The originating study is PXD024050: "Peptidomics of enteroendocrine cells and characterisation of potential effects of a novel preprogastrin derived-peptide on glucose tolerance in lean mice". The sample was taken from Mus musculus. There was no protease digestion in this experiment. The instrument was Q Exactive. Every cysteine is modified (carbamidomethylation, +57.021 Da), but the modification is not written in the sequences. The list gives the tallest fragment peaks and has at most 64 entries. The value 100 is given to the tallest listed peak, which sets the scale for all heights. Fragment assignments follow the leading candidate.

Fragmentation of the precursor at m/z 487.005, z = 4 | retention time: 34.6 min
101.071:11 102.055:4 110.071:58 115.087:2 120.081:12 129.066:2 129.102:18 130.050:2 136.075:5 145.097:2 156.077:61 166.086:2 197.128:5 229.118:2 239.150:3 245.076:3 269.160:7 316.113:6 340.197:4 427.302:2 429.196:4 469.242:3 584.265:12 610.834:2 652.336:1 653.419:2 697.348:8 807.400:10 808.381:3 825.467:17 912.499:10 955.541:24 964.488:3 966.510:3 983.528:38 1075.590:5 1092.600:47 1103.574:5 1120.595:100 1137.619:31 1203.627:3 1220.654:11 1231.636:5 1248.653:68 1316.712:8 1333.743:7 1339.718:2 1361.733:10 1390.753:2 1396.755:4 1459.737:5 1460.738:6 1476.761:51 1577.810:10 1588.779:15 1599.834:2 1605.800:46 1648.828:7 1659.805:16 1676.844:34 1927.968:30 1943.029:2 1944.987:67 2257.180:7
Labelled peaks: 156.077: y1, 269.160: y2, 340.197: y3, 469.242: y4, 584.265: y5, 697.348: y6, 653.419: b6, 825.467: b8, 912.499: b9, 983.528: b10, 1120.595: b11, 1248.653: b12, 1361.733: b13, 1476.761: b14, 1605.800: b15, 1676.844: b16, 807.400: y7-H2O, 808.381: y7-NH3, 239.150: b2-NH3, 120.081: b2-NH3^2, 966.510: b10-NH3, 1103.574: b11-NH3, 1231.636: b12-NH3, 1459.737: b14-NH3, 1588.779: b15-NH3, 1659.805: b16-NH3, 955.541: a10, 1092.600: a11, 1220.654: a12, 1333.743: a13, 1577.810: a15, 1944.987: p, 129.066: int(GA), 229.118: int(ID), 245.076: int(DE), 316.113: int(DEA), 429.196: int(IDEA), 101.071: immonium Q, 102.055: immonium E, 110.071: immonium H, 1460.738: b14-NH3 isotope
Possible identities:
#1 VRLGARGDSAHQIDEALH: 99%
Chemical formula: C81H133N29O27
Bond coverage: 11 of 17
Protein's organism: Mus musculus
Stretches of unproven order: V1-R6, G7-D8